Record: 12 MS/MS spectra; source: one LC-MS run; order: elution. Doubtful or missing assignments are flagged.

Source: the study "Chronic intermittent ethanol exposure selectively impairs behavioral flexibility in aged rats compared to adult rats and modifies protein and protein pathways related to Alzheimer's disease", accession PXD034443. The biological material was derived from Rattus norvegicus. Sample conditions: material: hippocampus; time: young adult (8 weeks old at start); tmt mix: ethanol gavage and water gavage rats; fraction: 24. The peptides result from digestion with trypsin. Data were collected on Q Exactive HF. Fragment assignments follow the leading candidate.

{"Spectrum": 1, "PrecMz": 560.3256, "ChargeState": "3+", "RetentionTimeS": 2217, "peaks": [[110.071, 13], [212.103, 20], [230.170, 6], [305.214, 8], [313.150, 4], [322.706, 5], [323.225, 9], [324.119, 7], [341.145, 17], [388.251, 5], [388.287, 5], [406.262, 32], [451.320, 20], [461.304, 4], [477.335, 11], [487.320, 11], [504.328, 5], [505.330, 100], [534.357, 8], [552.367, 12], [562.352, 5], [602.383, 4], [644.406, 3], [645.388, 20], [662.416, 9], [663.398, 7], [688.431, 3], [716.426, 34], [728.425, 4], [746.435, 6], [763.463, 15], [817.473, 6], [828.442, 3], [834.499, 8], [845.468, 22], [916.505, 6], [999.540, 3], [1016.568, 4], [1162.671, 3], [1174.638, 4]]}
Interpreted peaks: 212.103 PN internal, 305.214 whole tag, 313.150 TQT(-h2o) internal, 322.706 y(3)-18(2+), 341.145 PNE internal, 406.262 b(1), 451.320 y(1), 477.335 a(2), 487.320 b(2)-18, 505.330 b(2), 534.357 y(2), 602.383 b(3), 644.406 y(3)-18, 645.388 y(3)-17, 662.416 y(3), 688.431 a(4), 716.426 b(4), 746.435 y(4)-17, 763.463 y(4), 817.473 y(5)-17, 828.442 b(5)-17, 834.499 y(5), 845.468 b(5), 916.505 b(6), 999.540 b(7)-18, 1174.638 y(8)
ID: (tmtpro)-TVPNEATQT(-h2o)K(tmtpro)
Conf.: tentative
Runners-up: (tmtpro)-TVPNEAT(-h2o)QTK(tmtpro) [speculative]

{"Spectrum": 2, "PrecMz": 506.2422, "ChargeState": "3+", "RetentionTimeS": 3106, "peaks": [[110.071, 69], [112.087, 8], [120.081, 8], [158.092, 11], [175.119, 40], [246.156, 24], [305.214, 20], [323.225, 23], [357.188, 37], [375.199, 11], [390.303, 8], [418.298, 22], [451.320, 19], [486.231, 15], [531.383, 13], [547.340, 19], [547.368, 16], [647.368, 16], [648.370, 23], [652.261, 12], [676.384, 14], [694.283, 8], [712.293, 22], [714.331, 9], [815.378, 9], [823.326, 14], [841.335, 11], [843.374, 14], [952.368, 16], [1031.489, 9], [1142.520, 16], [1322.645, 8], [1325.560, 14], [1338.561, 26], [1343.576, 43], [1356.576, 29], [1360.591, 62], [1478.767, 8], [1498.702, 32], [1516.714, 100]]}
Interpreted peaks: 112.087 Imm-R-17, 158.092 y(1)-17, 175.119 y(1), 246.156 y(2), 305.214 whole tag, 357.188 y(3)-18, 375.199 y(3), 390.303 a(1), 418.298 b(1), 486.231 y(4)-18, 547.340 b(2), 676.384 b(3), 815.378 a(4), 823.326 y(7)-18, 841.335 y(7), 843.374 b(4), 952.368 y(8)-18, 1142.520 b(7), 1516.714 p
ID: (tmtpro)-IEEELGEEAR, carrying a calcium ion in place of two protons (+37.947 Da) at an undetermined site
Conf.: good
Runners-up: none

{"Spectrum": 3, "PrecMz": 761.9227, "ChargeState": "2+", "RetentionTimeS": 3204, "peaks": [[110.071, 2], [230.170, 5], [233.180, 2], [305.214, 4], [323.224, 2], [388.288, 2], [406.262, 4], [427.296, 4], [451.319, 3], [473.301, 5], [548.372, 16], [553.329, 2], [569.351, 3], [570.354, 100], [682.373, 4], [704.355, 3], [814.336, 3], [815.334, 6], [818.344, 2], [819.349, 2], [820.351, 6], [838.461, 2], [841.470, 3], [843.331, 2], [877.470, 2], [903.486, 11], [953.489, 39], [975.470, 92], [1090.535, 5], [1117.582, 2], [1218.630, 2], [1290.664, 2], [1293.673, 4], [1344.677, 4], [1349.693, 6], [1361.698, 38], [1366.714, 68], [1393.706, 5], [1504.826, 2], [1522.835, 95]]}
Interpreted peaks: 305.214 whole tag, 406.262 b(1), 451.319 y(1), 548.372 y(2), 553.329 b(2), 682.373 b(3), 838.461 b(5), 841.470 y(5), 953.489 y(6)-17, 975.470 b(6), 1117.582 y(7), 1522.835 p
ID: (tmtpro)-TFEGVDPK(tmtpro), carrying a sodium ion in place of a proton (+21.982 Da) at an undetermined site
Conf.: good
Runners-up: none

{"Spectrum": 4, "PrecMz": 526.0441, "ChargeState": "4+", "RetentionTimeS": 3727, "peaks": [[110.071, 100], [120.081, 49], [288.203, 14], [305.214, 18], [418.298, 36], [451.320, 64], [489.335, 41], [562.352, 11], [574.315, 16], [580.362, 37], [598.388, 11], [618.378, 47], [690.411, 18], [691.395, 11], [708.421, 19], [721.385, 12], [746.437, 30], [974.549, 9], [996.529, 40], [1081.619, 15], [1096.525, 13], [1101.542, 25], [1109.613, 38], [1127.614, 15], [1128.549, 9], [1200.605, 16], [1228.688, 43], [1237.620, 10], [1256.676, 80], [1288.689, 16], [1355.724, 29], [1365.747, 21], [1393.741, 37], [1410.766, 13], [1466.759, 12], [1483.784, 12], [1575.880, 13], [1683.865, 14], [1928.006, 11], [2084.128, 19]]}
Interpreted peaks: no assignments
ID: no confident match

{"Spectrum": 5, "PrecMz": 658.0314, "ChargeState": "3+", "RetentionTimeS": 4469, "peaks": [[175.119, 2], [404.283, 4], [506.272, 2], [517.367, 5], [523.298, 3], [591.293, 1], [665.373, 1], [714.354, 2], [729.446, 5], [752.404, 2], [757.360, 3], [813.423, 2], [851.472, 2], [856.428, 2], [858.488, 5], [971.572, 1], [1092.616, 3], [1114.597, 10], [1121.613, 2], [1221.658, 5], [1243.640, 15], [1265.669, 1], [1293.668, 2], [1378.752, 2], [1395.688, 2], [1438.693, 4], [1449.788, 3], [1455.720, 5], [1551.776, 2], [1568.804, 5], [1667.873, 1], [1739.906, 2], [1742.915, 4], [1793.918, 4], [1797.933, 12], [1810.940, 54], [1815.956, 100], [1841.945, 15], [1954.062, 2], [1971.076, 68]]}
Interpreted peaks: no assignments
ID: not identified

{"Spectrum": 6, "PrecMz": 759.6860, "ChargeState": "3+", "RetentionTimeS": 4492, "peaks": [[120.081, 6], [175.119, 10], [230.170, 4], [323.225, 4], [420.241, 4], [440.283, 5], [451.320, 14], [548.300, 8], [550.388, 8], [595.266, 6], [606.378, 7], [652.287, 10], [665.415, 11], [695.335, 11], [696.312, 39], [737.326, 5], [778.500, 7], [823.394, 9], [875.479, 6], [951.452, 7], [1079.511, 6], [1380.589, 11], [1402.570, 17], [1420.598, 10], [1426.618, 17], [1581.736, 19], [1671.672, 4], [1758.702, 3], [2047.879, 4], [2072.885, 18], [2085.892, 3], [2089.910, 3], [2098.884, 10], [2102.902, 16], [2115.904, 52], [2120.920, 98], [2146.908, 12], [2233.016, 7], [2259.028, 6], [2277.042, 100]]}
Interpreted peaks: 120.081 Imm-F, 175.119 y(1), 595.266 y(4), 606.378 b(3), 696.312 y(5), 1380.589 y(11), 1581.736 b(12), 1671.672 y(14), 1758.702 y(15), 2277.042 p
ID: (tmtpro)-TLSPGDSFSTFDTPYC(cam)R and a sodium ion in place of a proton (+21.982 Da), position not fixed by the fragments
Conf.: tentative
Runners-up: none

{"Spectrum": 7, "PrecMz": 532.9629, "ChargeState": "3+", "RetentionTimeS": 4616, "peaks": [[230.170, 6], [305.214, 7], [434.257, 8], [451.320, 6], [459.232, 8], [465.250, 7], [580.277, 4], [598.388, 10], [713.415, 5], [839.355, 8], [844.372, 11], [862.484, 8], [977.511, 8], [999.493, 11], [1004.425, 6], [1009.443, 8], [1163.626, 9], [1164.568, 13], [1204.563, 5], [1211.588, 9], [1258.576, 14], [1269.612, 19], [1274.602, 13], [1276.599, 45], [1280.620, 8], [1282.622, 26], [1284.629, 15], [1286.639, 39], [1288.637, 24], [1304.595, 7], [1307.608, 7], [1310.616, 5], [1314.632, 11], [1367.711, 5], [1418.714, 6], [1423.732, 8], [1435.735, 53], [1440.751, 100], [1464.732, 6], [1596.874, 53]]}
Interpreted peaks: 305.214 whole tag, 434.257 b(1), 451.320 y(1), 598.388 y(2), 862.484 b(5), 999.493 b(6), 1163.626 y(7), 1596.874 p
ID: (tmtpro)-ELSLDDFK(tmtpro) plus a sodium ion in place of a proton (+21.982 Da), site not determined
Conf.: tentative
Runners-up: none

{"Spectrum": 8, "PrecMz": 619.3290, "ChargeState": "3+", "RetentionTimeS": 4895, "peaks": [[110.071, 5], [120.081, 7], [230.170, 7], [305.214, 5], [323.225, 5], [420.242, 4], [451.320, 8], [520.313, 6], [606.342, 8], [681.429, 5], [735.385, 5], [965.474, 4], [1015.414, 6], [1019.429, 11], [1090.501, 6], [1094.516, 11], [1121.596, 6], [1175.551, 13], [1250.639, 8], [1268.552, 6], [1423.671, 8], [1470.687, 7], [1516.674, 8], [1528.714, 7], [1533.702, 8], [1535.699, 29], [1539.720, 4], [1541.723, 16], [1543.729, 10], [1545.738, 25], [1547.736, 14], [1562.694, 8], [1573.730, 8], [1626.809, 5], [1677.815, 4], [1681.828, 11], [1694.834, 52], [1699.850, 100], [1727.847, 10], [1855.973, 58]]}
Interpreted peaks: 120.081 Imm-F, 305.214 whole tag, 451.320 y(1), 606.342 b(3), 681.429 y(3), 735.385 b(4), 1121.596 y(7), 1175.551 b(8), 1250.639 y(8), 1855.973 p
ID: (tmtpro)-SVDEVFGDVMK(tmtpro) with a sodium ion in place of a proton (+21.982 Da) (unlocalised)
Conf.: tentative
Runners-up: none

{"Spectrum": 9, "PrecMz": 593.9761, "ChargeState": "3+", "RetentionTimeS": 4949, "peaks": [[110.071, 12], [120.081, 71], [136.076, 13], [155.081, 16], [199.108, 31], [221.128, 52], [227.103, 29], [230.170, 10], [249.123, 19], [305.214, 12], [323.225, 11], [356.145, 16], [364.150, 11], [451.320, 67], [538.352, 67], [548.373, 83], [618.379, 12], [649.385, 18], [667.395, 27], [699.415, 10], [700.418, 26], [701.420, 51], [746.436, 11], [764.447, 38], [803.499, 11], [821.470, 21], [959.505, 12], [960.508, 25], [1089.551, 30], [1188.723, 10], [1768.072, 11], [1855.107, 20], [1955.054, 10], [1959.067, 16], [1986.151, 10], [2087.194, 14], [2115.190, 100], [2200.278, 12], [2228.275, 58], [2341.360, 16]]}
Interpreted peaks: 120.081 Imm-F, 221.128 a(2), 249.123 b(2), 305.214 whole tag, 364.150 TFD internal, 451.320 y(1), 538.352 y(2), 649.385 y(3)-18, 667.395 y(3), 746.436 y(4)-18, 764.447 y(4), 821.470 y(5)
ID: TFTFDTVFGPESK(tmtpro)
Conf.: firm
Runners-up: none

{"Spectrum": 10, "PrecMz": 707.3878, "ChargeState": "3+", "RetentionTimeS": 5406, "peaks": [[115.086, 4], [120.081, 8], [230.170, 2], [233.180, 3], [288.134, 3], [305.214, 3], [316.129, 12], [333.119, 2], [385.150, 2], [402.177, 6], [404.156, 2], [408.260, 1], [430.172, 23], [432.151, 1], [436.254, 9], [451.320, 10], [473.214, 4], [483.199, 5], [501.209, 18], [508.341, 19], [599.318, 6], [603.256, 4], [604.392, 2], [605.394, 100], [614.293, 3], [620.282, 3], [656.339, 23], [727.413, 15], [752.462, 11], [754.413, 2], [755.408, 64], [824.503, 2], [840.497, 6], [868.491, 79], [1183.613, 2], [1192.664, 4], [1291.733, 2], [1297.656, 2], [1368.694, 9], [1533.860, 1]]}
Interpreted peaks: 120.081 Imm-F, 288.134 PW(diox)-28 internal, 305.214 whole tag, 316.129 PW(diox) internal, 333.119 W(diox)N internal, 404.156 W(diox)NA internal, 408.260 a(1), 430.172 PW(diox)N internal, 436.254 b(1), 451.320 y(1), 501.209 PW(diox)NA internal, 508.341 y(2), 599.318 b(2), 605.394 y(3), 656.339 b(3), 727.413 a(4), 752.462 y(4), 755.408 b(4), 840.497 a(5), 868.491 b(5), 1183.613 b(7), 1297.656 b(8), 1368.694 b(9)
ID: (tmtpro)-MYGVLPW(diox)NAFPGK(tmtpro)
Conf.: good
Runners-up: none

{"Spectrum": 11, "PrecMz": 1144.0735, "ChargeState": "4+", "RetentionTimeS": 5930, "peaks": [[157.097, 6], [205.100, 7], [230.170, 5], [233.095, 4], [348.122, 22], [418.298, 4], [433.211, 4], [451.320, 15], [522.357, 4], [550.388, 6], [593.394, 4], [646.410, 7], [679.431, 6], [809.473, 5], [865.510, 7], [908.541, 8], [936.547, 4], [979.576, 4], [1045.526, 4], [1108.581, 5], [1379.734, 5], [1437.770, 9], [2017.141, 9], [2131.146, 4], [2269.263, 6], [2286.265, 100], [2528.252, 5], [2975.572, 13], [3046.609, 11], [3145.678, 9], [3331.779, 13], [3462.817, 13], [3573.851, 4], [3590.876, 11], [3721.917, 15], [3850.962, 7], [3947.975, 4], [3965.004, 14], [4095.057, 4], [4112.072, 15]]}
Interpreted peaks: 205.100 a(2), 233.095 b(2), 348.122 b(3), 451.320 y(1), 550.388 y(2), 679.431 y(3), 865.510 y(4), 936.547 y(5), 1437.770 y(9), 2017.141 y(11), 3573.851 y(25)-18, 3947.975 y(28)-18, 4095.057 y(29)-18
ID: TMDIFNEMQMSVVAPVREEYADFK(tmtpro)PFEQAWEVK(tmtpro)
Conf.: good
Runners-up: none

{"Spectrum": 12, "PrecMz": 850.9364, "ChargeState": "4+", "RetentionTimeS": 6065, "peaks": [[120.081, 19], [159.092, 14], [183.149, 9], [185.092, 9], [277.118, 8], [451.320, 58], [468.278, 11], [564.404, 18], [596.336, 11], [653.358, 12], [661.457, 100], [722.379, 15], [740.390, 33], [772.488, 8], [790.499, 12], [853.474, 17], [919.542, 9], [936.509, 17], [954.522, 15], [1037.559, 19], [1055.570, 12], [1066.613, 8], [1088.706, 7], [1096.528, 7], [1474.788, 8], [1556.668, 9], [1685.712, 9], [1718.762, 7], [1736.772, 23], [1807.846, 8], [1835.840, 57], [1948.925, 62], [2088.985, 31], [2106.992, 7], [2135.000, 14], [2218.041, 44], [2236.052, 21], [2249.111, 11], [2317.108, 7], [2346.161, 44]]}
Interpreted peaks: 120.081 Imm-F, 159.092 Imm-W, 277.118 FE internal, 451.320 y(1), 468.278 b(1), 564.404 y(2), 596.336 b(2), 653.358 b(3), 661.457 y(3), 722.379 b(4)-18, 740.390 b(4), 772.488 y(4)-18, 790.499 y(4), 853.474 b(5), 919.542 y(5), 936.509 b(6)-18, 954.522 b(6), 1037.559 b(7)-18, 1055.570 b(7), 1066.613 y(6), 1718.762 b(13)-18, 1736.772 b(13), 1807.846 a(14), 1835.840 b(14), 1948.925 b(15), 2135.000 b(16), 2218.041 b(17)-18, 2236.052 b(17), 2249.111 y(16), 2317.108 b(18)-18, 2346.161 y(17)
ID: (tmtpro)-YQGSLTTPGC(cam)DETVIWTVFEEPIK(tmtpro), carrying a sodium ion in place of a proton (+21.982 Da) at an undetermined site
Conf.: good
Runners-up: none